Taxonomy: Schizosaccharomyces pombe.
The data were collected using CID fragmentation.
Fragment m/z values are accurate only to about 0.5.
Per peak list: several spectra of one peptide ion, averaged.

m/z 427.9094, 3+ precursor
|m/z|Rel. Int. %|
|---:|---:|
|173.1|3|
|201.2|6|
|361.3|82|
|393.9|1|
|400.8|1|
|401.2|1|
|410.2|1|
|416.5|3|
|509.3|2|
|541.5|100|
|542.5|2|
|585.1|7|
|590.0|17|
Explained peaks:
541.5,y8++
361.3,y8+++
585.1,y9++ +S
173.1,a2+
Hits:
#1 LSPLM(ox)HWILR	good
Modified residues: oxidation on M5 | Calculated monoisotopic mass: 1280.7063 Da | Cleavages seen: 2 of 9 | Protein match: Succinate dehydrogenase [ubiquinone] cytochrome b small subunit, mitochondrial (sdh4, Q9P7X0) | Location: 120-129 | Taxon: Schizosaccharomyces pombe